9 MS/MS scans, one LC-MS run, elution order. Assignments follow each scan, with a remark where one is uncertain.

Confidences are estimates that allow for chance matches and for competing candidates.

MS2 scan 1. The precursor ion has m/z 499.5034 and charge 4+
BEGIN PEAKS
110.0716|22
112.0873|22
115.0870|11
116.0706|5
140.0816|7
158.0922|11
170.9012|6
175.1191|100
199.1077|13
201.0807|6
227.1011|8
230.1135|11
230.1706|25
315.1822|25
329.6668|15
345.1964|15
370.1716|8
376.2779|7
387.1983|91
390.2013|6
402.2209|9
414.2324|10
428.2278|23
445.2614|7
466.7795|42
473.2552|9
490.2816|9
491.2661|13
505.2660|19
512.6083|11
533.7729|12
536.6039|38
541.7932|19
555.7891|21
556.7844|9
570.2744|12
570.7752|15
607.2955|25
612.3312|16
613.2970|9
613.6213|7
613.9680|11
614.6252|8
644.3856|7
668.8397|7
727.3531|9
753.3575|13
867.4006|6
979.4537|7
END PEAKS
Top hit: [TMT6plex]-DGARPEPGTPERDPDR via the M+1 peak (99%)
Modifications: a TMT 6/10/11-plex tag on the N-terminus
Fragment ions: {"y1": 175.1191, "y3": 387.1983, "b13+++": 536.6039, "tag ion": 230.1706, "b15+++": 607.2955, "b4++": 315.1822, "b6++": 428.2278, "R-NH3 immonium": 112.0873, "b9++": 555.7891, "b8++": 505.2660, "b4-NH3": 612.3312, "b1": 345.1964, "y5++": 329.6668, "y10++ M+1": 570.7752, "internal-TP": 199.1077, "y10++": 570.2744, "y1-NH3": 158.0922, "b2": 402.2209, "b3": 473.2552, "internal-PE": 227.1011, "y3-NH3": 370.1716, "a3": 445.2614, "b11++": 668.8397, "y7-NH3": 867.4006}

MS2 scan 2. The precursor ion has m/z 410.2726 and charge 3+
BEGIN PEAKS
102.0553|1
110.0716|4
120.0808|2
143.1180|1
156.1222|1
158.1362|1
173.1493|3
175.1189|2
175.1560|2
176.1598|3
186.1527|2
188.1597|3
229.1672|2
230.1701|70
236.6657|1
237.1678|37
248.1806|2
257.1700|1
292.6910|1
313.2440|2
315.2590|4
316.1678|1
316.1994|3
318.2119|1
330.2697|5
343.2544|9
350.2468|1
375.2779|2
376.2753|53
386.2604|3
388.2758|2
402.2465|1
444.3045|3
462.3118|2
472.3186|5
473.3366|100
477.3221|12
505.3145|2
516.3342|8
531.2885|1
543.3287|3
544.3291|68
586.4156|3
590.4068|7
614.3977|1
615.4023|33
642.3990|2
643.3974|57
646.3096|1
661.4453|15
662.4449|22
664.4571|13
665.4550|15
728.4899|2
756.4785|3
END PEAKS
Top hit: K[TMT6plex]DAVIPK[TMT6plex] (35%)
Fragment ions: {"tag ion": 230.1701, "b3": 544.3291, "b4": 643.3974, "y1": 376.2753, "y2++": 237.1678, "a4": 615.4023, "a3": 516.3342, "a1": 330.2697, "y3": 586.4156, "b5": 756.4785, "y4+++": 229.1672, "a5": 728.4899}

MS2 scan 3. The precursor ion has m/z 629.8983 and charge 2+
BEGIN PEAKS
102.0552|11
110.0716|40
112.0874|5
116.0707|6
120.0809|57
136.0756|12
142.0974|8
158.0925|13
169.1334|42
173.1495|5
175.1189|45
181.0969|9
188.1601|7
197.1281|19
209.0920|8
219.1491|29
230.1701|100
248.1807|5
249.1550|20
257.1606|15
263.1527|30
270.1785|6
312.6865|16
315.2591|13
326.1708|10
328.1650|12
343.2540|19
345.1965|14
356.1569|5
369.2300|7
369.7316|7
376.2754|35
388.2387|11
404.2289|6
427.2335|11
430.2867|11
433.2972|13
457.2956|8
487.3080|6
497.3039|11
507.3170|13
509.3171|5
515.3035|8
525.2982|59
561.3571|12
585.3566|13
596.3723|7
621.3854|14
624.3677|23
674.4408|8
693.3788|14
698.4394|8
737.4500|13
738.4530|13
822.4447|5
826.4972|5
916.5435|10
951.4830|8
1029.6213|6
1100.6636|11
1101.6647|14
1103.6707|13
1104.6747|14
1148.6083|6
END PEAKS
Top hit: [TMT6plex]-LNQLQGK[TMT6plex] (99%)
Modifications: a TMT 6/10/11-plex tag on the N-terminus and a TMT 6/10/11-plex tag on K7
Mass error: +0.8 ppm
Fragment ions: {"tag ion": 230.1701, "y1": 376.2754, "b1": 343.2540, "precursor-NH3++": 621.3854, "y2": 433.2972, "a1": 315.2591, "b3": 585.3566, "y3": 561.3571, "y6": 916.5435, "y4": 674.4408, "b4": 698.4394, "b2": 457.2956, "b5": 826.4972}

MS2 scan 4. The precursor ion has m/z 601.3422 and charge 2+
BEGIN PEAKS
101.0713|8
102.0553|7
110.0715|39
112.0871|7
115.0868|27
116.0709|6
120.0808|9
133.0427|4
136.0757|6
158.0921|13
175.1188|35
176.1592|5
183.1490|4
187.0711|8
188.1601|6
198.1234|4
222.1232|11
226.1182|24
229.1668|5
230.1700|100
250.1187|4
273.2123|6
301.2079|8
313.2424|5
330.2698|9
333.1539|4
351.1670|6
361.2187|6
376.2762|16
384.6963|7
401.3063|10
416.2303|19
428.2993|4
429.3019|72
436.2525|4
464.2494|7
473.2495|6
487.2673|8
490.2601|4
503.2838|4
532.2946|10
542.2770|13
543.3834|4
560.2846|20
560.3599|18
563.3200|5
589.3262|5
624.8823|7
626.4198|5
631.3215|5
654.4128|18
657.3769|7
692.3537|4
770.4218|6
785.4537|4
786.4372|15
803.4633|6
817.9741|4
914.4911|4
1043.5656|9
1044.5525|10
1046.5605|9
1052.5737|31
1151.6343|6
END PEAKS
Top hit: [TMT6plex]-ADALGQQ[Deamidated]LR (55%); or [TMT6plex]-ADALGQ[Deamidated]QLR (40%)
The site of the modification is ambiguous.
Fragment ions for the leading candidate: {"tag ion": 230.1700, "y1": 175.1188, "b2": 416.2303, "y7": 786.4372, "y1-NH3": 158.0921, "Q immonium": 101.0713, "b3": 487.2673, "b1": 301.2079, "b5": 657.3769, "R-NH3 immonium": 112.0871, "a1": 273.2123, "b7": 914.4911}

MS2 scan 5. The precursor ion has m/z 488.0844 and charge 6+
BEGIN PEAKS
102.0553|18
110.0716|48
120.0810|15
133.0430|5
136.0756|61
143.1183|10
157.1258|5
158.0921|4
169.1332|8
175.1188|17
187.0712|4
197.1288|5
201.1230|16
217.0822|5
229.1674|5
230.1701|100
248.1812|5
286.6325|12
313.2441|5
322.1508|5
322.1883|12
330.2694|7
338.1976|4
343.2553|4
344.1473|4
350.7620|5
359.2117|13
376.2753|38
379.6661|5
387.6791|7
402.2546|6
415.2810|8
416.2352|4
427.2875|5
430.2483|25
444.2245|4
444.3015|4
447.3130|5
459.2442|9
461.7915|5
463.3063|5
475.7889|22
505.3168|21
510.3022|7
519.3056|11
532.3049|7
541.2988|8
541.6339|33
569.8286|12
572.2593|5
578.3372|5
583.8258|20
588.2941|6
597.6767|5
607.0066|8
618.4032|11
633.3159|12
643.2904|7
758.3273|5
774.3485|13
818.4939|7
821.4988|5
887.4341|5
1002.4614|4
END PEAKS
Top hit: [TMT6plex]-EAYK[TMT6plex]SEIAHRYN[Deamidated]DLGEEHFR (85%)
Modifications: a TMT 6/10/11-plex tag on the N-terminus, a TMT 6/10/11-plex tag on K4 and deamidation on N12
Mass error: -1.3 ppm
Fragment ions: {"tag ion": 230.1701, "Y immonium": 136.0756, "H immonium": 110.0716, "b2": 430.2483, "b4++": 475.7889, "b6++": 583.8258, "E immonium": 102.0553, "y1": 175.1188, "F immonium": 120.0810, "b1": 359.2117, "y6": 774.3485, "y2": 322.1883, "b5++": 519.3056, "y3": 459.2442, "b5-H2O++": 510.3022, "y6++": 387.6791, "y4": 588.2941, "a2": 402.2546, "internal-SE": 217.0822, "y7": 887.4341, "internal-HRYN[Deamidated]": 572.2593, "y7++": 444.2245, "y8": 1002.4614, "internal-N[Deamidated]DL": 344.1473, "y1-NH3": 158.0921, "internal-GE": 187.0712}

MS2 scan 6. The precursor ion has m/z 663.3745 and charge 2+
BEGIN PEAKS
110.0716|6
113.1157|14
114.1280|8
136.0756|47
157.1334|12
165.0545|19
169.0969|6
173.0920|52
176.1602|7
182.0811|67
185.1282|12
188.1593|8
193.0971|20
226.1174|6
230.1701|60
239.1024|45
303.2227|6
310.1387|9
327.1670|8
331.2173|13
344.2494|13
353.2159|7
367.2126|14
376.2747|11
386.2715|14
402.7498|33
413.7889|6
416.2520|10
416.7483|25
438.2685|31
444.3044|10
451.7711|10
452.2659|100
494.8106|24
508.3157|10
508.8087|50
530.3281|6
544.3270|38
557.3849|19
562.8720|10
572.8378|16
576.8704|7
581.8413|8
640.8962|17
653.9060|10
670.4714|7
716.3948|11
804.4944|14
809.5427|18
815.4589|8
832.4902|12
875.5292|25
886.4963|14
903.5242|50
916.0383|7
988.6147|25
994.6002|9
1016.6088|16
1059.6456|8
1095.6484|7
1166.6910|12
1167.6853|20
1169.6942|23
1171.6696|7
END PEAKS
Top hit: [TMT6plex]-RPYSVAIAGY (99%)
Modifications: a TMT 6/10/11-plex tag on the N-terminus
Mass error: +0.2 ppm
Fragment ions: {"b6++": 452.2659, "y1": 182.0811, "tag ion": 230.1701, "b7++": 508.8087, "b6": 903.5242, "Y immonium": 136.0756, "y2": 239.1024, "b8++": 544.3270, "b5++": 416.7483, "a7": 988.6147, "a6": 875.5292, "b7": 1016.6088, "b9++": 572.8378, "b1": 386.2715, "b6-NH3": 886.4963, "a5": 804.4944, "b5": 832.4902, "internal-AI-CO": 157.1334, "internal-AI": 185.1282, "b4-NH3": 716.3948, "y3": 310.1387, "b5-NH3": 815.4589}

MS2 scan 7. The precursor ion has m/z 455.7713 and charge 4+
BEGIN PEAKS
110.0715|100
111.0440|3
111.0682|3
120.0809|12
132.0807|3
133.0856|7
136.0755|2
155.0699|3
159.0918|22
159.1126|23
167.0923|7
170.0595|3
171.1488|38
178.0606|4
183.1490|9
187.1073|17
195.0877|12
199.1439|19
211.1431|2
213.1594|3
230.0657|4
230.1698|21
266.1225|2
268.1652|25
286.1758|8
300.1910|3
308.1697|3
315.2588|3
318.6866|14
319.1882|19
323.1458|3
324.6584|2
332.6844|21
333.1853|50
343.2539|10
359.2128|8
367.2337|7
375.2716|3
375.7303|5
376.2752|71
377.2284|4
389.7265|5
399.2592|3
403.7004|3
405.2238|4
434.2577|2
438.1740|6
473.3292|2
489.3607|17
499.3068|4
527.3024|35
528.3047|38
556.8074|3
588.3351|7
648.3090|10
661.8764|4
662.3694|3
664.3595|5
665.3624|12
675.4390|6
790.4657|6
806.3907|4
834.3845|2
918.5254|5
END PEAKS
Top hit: VVSVLPIGHQDWLK[TMT6plex] (99%)
Modifications: a TMT 6/10/11-plex tag on K14
Mass error: +0.1 ppm
Fragment ions: {"H immonium": 110.0715, "y1": 376.2752, "a2": 171.1488, "b3-H2O": 268.1652, "internal-VS-CO": 159.1126, "W immonium": 159.0918, "tag ion": 230.1698, "b2": 199.1439, "y2": 489.3607, "internal-VS": 187.1073, "internal-GH": 195.0877, "internal-PIGHQD": 648.3090, "internal-LP-CO": 183.1490, "b3": 286.1758, "internal-GH-CO": 167.0923, "b4-H2O": 367.2337, "y3": 675.4390, "internal-GHQD": 438.1740, "y4": 790.4657, "y5": 918.5254, "internal-PIGH": 405.2238, "y9++": 661.8764, "internal-SVL": 300.1910, "internal-IGH": 308.1697, "internal-GHQ": 323.1458, "internal-VL": 213.1594, "internal-VSVL": 399.2592, "y7++": 556.8074, "internal-LP": 211.1431, "internal-HQ": 266.1225}

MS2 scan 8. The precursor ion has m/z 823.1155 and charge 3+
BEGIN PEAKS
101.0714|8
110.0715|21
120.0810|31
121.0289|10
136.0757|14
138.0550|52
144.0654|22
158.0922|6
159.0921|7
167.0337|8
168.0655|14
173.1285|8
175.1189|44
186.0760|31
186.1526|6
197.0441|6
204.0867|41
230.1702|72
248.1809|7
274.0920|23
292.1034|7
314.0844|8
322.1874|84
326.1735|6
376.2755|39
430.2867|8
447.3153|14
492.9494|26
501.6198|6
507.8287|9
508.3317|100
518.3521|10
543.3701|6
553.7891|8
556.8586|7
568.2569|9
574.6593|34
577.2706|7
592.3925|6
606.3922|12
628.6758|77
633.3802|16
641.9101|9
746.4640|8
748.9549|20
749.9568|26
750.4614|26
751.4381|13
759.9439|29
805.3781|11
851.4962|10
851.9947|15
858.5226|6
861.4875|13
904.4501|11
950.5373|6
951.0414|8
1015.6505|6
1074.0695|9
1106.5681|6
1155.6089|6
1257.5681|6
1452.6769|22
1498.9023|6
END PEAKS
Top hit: [TMT6plex]-SLLK[TMT6plex]DPVASTSNLDMDFR (99%)
Modifications: a TMT 6/10/11-plex tag on the N-terminus and a TMT 6/10/11-plex tag on K4
Mass error: +2.1 ppm
Fragment ions: {"b5++": 508.3317, "y2": 322.1874, "tag ion": 230.1702, "y1": 175.1189, "F immonium": 120.0810, "y13": 1452.6769, "b7++": 606.3922, "y4": 568.2569, "b8++": 641.9101, "b2": 430.2867, "b14++ M+1": 951.0414, "b6++": 556.8586, "b3": 543.3701, "y1-NH3": 158.0922, "b5": 1015.6505, "b14++": 950.5373}

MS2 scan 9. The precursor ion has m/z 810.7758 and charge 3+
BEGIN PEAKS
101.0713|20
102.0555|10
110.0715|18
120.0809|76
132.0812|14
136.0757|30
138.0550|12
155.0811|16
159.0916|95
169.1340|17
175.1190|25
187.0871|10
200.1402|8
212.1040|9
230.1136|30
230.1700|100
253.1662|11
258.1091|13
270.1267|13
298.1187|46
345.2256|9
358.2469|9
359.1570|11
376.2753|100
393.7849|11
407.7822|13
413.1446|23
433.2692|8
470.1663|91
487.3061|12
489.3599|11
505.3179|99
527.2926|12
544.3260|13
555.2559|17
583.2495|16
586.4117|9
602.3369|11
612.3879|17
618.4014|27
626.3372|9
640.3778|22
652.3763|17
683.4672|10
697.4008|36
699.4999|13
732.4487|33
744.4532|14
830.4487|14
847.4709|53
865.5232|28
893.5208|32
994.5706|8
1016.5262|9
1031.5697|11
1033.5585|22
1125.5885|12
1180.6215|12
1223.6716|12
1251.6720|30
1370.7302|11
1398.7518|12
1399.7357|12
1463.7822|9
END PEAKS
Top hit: [TMT6plex]-SVQLSWTPGDDNNSPIIK[TMT6plex] via the M+1 peak (65%)
Fragment ions: {"y1": 376.2753, "tag ion": 230.1700, "W immonium": 159.0916, "b4-NH3": 640.3778, "Q immonium": 101.0713, "b5": 744.4532, "y4": 699.4999, "b3": 544.3260, "b3-NH3": 527.2926, "y11": 1398.7518, "y2": 489.3599, "b7": 1031.5697}

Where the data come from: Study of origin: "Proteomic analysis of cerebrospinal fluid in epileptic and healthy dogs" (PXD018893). Organism: Canis lupus familiaris. Cerebrospinal fluid proteomes of healthy dogs, dogs with idiopathic epilepsy with or without antiepileptic medication, and dogs with seizures due to structural brain abnormalities were compared. Individual samples were TMT-labelled and multiplexed with a pooled internal standard. The digestion used trypsin. MS used: Q Exactive Plus.